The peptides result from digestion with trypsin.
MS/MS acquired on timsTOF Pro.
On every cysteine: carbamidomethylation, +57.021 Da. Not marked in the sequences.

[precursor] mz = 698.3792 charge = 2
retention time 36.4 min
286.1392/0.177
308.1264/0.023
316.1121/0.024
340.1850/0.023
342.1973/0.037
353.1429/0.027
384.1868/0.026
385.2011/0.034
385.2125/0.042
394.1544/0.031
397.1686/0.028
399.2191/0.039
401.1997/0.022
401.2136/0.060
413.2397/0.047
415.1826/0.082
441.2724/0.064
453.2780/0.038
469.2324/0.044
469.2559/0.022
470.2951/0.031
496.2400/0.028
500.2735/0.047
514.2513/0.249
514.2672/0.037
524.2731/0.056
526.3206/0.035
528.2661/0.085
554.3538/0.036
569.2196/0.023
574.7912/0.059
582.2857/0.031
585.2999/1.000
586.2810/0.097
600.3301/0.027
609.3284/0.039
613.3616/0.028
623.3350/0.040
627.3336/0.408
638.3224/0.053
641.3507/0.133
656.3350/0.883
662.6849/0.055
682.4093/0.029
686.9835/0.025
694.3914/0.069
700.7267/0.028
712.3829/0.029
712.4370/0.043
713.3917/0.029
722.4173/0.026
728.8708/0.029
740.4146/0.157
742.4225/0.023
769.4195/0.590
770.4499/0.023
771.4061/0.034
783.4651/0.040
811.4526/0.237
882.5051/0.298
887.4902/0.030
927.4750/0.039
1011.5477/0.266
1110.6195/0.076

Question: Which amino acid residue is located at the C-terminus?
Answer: Arginine, i.e. R.

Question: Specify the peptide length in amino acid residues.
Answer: Peptide length = 13 residues.

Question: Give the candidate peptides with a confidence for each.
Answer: GEVVEILAPSPER (confidence 99%)

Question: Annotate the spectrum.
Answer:
401.2136 y3
585.2999 y5
656.3350 y6
769.4195 y7
882.5051 y8
1011.5477 y9
1110.6195 y10
286.1392 b3
385.2125 b4
514.2513 b5
627.3336 b6
740.4146 b7
811.4526 b8
384.1868 y3-NH3
638.3224 y6-H2O
496.2400 b5-H2O
609.3284 b6-H2O
722.4173 b7-H2O
783.4651 a8
441.2724 internal VVEI

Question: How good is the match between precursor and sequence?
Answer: The error is +2.4 ppm, given a calculated m/z of 698.3775.

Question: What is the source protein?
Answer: Uncharacterized RNA methyltransferase CC_1326 (CC_1326, Q9A8M7), residues 45 to 57.

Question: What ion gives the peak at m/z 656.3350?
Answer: The annotation at m/z 656.3350 is y6, which stands for the last 6 residues (APSPER), charge 1+.